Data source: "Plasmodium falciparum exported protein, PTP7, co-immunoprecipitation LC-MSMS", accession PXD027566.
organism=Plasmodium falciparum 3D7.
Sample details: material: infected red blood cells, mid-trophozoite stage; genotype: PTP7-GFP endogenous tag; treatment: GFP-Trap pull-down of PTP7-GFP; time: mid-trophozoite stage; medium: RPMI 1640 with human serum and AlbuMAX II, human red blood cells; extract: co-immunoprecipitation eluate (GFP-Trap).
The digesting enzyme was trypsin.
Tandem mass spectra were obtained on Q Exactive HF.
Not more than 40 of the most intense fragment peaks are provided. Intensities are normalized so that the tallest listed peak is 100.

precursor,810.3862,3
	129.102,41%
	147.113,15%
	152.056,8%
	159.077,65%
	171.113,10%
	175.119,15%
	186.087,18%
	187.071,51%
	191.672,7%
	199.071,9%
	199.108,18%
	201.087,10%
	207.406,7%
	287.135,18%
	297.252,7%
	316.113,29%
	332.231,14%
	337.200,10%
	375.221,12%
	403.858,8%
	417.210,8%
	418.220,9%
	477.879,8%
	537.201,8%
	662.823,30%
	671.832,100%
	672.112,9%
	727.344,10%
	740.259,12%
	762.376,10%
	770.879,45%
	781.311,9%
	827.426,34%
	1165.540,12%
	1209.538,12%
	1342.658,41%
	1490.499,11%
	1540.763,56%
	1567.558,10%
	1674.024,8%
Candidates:
1. DAESSTGQIPTPTESSHGISDGKK	probable, 90%
Calculated monoisotopic mass: 2428.1354 Da
Share of listed intensity explained: 74%
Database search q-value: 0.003
Protein match: Early transcribed membrane protein 10.2 (PF3D7_1033200, Q8IJ76)
Protein positions: 211-234
Neutral mass: 2428.137 Da
Residues whose order the peaks leave open: D1-A2, S4-Q8, P10-T11, P12-D21, G22-K23
Fragment assignments: y1-H2O at 129.102, y1 at 147.113, a2 at 159.077, int GI at 171.113, int GQ at 186.087, b2 at 187.071, int PT at 199.108, int AE at 201.087, int TGQ at 287.135, b3 at 316.113, y3 at 332.231, y13-H2O++ at 662.823, y13++ at 671.832, y15-NH3++ at 762.376, y15++ at 770.879, y16++ at 827.426, y13 at 1342.658, y15 at 1540.763